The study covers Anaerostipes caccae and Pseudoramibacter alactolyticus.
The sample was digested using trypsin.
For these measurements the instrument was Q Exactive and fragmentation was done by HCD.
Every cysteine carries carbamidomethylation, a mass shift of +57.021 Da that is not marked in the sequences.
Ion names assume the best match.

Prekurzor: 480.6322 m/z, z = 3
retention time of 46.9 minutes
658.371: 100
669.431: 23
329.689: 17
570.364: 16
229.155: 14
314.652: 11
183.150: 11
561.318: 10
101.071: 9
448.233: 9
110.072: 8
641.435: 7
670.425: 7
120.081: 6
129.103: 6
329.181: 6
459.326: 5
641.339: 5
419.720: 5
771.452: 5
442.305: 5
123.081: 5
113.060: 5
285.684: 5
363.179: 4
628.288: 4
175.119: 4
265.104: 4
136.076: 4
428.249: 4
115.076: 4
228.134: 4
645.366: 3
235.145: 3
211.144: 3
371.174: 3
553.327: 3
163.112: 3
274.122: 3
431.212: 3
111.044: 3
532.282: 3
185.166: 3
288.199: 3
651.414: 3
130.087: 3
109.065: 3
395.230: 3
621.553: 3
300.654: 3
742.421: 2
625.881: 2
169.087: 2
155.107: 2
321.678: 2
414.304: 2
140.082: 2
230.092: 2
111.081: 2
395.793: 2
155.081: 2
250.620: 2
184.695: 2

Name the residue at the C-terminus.
That is arginine (R).

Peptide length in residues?
Residues: 12.

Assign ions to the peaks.
mz,ion
101.071,imm Q
175.119,y(1)
183.150,int(LP-CO)
211.144,int(LP)
228.134,int(QV)
274.122,int(LC)
285.684,b(5)++
288.199,y(2)
329.181,int(SIQ)
329.689,y(5)++
371.174,int(PLC)
428.249,int(SIQV)
431.212,y(3)-NH3
442.305,b(4)
448.233,y(3)
553.327,b(5)-NH3
561.318,y(4)
570.364,b(5)
641.339,y(5)-NH3
641.435,a(6)
651.414,b(6)-H2O
658.371,y(5)
669.431,b(6)
771.452,y(6)

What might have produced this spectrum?
KISIQVLPLCLR (prob. 0.99)

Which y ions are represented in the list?
y1, y2, y3, y4, y5 and y6.

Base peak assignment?
Ion y(5) is the peak at m/z 658.371: the last 5 residues (PLCLR), charge 1+.